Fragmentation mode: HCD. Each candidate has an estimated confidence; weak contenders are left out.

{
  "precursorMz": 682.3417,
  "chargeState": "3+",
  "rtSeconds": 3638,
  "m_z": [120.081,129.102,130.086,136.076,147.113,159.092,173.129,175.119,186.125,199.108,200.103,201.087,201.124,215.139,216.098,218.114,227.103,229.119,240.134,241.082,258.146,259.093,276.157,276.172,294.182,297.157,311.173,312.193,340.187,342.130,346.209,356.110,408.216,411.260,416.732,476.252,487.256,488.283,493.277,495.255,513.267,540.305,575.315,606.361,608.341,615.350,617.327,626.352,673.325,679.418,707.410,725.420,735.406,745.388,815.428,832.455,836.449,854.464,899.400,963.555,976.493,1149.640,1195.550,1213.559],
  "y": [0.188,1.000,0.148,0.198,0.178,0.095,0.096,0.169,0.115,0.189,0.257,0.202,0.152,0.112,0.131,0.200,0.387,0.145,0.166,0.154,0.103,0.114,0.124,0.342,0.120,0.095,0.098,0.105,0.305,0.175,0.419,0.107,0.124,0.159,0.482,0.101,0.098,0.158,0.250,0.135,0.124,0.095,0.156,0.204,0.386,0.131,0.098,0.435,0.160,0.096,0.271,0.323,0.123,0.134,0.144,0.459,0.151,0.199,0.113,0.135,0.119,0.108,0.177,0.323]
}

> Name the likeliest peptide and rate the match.
  EGKPTIVEEDDPELFKQA | very strong, 98%

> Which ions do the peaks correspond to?
218.114: y2 | 346.209: y3 | 493.277: y4 | 606.361: y5 | 735.406: y6 | 832.455: y7 | 416.732: y7++ | 513.267: b5 | 626.352: b6 | 725.420: b7 | 854.464: b8 | 1213.559: b11 | 200.103: y2-H2O | 201.087: y2-NH3 | 476.252: y4-NH3 | 815.428: y7-NH3 | 408.216: y7-NH3++ | 297.157: b3-H2O | 495.255: b5-H2O | 608.341: b6-H2O | 707.410: b7-H2O | 836.449: b8-H2O | 1195.550: b11-H2O | 186.125: GK internal | 199.108: PT internal | 201.124: VE-CO internal | 215.139: TI internal | 227.103: PE internal | 229.119: VE internal | 241.082: EE-H2O internal | 259.093: EE internal | 276.172: FK internal | 294.182: PTI-H2O internal | 312.193: PTI internal | 340.187: PEL internal | 342.130: DPE internal | 411.260: PTIV internal | 487.256: PELF internal | 540.305: PTIVE internal | 615.350: PELFK internal | 120.081: imm(F)

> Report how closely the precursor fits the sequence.
Calculated m/z 682.3406 implies an error of +1.6 ppm.

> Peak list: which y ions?
y2, y3, y4, y5, y6 and y7.

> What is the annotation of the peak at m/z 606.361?
The peak at m/z 606.361 is the ion y5, which here means the last 5 residues (LFKQA), charge 1+.